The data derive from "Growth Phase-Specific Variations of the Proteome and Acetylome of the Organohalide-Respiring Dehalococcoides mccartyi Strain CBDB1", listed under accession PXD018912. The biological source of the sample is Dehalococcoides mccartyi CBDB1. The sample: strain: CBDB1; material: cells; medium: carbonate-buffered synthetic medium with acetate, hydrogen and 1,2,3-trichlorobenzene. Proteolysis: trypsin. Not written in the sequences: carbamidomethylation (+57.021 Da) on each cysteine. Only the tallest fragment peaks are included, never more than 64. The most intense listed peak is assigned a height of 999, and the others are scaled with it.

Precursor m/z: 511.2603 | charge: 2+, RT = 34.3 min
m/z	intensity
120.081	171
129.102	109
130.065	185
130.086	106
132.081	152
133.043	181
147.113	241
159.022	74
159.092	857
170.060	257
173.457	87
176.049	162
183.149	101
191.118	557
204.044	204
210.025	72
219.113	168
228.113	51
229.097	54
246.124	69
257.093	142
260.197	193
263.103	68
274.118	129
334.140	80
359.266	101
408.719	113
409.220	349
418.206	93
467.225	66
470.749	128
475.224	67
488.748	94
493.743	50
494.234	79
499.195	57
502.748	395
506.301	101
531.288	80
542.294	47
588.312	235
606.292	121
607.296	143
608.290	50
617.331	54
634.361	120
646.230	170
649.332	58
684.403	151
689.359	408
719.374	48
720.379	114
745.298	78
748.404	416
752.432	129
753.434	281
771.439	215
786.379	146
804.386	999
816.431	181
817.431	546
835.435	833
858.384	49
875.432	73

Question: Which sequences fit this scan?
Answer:
1. WSNQM[Oxidation]VLK | secure

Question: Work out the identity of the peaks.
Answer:
129.102 → y1-H2O
130.086 → y1-NH3
147.113 → y1
159.092 → immonium W
246.124 → a2
260.197 → y2
274.118 → b2
359.266 → y3
409.220 → y7-H2O++
499.195 → b4-NH3
502.748 → precursor-NH3++
506.301 → y4
617.331 → y5-NH3
634.361 → y5
646.230 → b5-NH3
684.403 → y6-CH4SO
745.298 → b6-NH3
748.404 → y6
771.439 → y7-CH4SO
817.431 → y7-H2O
835.435 → y7
858.384 → b7-NH3
Probable second peptide in the scan: AFDTGINER [z=2] - b2 219.113, b3 334.140, y3 418.206, y4 531.288, y5 588.312, y6 689.359, y7 804.386